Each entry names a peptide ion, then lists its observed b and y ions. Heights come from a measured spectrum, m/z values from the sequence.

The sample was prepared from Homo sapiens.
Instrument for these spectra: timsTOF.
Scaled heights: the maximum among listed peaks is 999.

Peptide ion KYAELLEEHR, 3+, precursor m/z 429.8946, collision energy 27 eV
312.178; 467 <y2>
363.203; 305 <b3>
441.220; 514 <y3>
492.245; 193 <b4>
498.759; 159 <y8^2>
570.263; 999 <y4>
580.291; 168 <y9^2>
605.329; 324 <b5>
683.347; 666 <y5>
718.413; 174 <b6>
796.431; 72 <y6>
925.474; 507 <y7>
996.511; 68 <y8>

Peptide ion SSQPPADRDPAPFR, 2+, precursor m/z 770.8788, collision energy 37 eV
587.330; 999 <y5>
683.299; 205 <b7>
702.357; 292 <y6>
839.401; 190 <b8>
858.458; 312 <y7>
954.428; 940 <b9>
1122.517; 214 <b11>
1141.575; 97 <y10>

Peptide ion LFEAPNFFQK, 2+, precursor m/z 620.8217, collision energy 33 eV
261.160; 652 <b2>
390.202; 359 <b3>
422.240; 546 <y3>
461.239; 300 <b4>
569.308; 400 <y4>
672.335; 270 <b6>
683.351; 276 <y5>
780.404; 905 <y6>
851.441; 911 <y7>
980.484; 999 <y8>
1127.552; 294 <y9>

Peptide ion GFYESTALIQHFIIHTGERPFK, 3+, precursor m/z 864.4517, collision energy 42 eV
368.160; 719 <b3>
486.257; 999 <y8^2>
497.203; 601 <b4>
599.341; 618 <y10^2>
676.378; 855 <y5>
733.399; 906 <y6>
754.383; 474 <b13^2>
756.320; 364 <b7>
805.434; 423 <y13^2>
810.925; 982 <b14^2>
834.447; 660 <y7>
861.976; 855 <y14^2>
918.518; 711 <y15^2>
954.036; 669 <y16^2>
971.506; 508 <y8>
982.488; 85 <b9>
1004.560; 457 <y17^2>
1048.076; 821 <y18^2>
1101.061; 830 <b19^2>
1112.597; 525 <y19^2>
1194.129; 643 <y20^2>
1223.121; 923 <b21^2>

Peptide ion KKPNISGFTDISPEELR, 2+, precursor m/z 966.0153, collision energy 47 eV
257.197; 999 <b2>
581.377; 534 <b5>
643.341; 465 <y5>
730.373; 396 <y6>
843.457; 560 <y7>
958.484; 344 <y8>
973.547; 370 <b9>
1350.654; 336 <y12>